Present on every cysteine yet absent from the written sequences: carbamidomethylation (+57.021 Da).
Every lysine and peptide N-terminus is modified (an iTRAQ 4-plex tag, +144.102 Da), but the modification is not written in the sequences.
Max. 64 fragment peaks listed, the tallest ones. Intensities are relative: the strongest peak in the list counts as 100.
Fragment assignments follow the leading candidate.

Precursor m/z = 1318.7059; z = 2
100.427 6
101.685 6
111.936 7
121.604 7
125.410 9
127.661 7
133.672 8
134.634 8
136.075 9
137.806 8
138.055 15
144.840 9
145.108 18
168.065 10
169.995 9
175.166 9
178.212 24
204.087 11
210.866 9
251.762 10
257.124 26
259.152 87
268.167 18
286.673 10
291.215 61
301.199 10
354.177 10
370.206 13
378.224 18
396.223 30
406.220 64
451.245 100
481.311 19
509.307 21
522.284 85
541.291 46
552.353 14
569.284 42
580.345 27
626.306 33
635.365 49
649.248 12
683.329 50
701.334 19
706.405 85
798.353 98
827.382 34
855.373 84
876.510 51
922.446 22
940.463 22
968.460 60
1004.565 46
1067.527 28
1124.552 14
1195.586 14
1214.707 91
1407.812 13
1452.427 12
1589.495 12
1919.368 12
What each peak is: 136.075 = immonium Y; 145.108 = intact tag; 257.124 = int(GAQ); 259.152 = b1; 268.167 = int(PLG); 291.215 = y1; 378.224 = a2; 396.223 = int(AQVP); 406.220 = b2; 451.245 = y2; 509.307 = int(PLGAGI); 522.284 = y3; 541.291 = a3; 569.284 = b3; 626.306 = b4; 635.365 = y4; 683.329 = b5; 706.405 = y5; 798.353 = b6; 827.382 = a7; 855.373 = b7; 876.510 = y7; 940.463 = a8; 968.460 = b8; 1004.565 = y9; 1067.527 = b9; 1124.552 = b10; 1195.586 = b11; 1214.707 = y11
Match: NFYGGN[+0.9840]GIVGAQVPLGAGIALACK (very strong)
Modifications: deamidation on N6 | Formula: C113[13C]6H190N30[15N]2O33S | Mass error: -2.4 ppm | Backbone bonds with an ion: 19 of 23 | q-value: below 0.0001 | Taxon: Mus musculus | Observed mass: 2635.397 Da

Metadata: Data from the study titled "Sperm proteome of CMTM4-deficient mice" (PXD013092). The biological source of the sample is Mus musculus. The digesting enzyme was trypsin. The mass spectrometer was Q Exactive.